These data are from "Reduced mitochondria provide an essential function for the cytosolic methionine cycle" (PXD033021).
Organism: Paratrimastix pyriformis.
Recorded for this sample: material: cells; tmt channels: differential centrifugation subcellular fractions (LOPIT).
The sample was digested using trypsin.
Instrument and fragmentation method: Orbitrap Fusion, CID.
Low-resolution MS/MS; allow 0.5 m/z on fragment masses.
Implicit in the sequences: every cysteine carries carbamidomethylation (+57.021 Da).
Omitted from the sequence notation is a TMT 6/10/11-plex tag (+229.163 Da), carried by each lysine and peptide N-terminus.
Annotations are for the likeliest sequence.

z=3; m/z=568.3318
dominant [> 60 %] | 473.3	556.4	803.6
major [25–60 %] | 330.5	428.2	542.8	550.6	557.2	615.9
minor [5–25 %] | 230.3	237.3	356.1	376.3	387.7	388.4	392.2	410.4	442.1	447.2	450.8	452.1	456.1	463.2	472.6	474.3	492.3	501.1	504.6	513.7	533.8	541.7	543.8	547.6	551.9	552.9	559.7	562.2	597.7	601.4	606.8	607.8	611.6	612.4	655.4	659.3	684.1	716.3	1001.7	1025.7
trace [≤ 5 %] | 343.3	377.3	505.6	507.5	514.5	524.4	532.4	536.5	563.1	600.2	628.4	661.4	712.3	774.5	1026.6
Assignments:
y2++ 237.3
y1 376.3
y1 isotope 377.3
y6++ or b6++ 450.8
y2 473.3
b7-H2O++ 492.3
y7++ 507.5
b8-H2O++ 542.8
b8++ 551.9
y3 601.4
b10-H2O++ 655.4
y5 803.6
b7 1001.7
Top hit: MLESLPTTQPK
Match probability: 99%
Other possibilities: none close
Modified residues: only the fixed ones; Elemental formula: C70[13C]8H133N15[15N]2O22S; Monoisotopic mass: 1701.9741 Da; Mass error: -0.3 ppm; Share of listed intensity explained: 35%; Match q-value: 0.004; Protein match: Mitogen-activated protein kinase (PAPYR_8005, A0ABQ8UBN5); Residues: 253-263; Protein's organism: Paratrimastix pyriformis; Precursor neutral mass: 1701.974 Da; Order taken from the database: M1-S4, L5-P6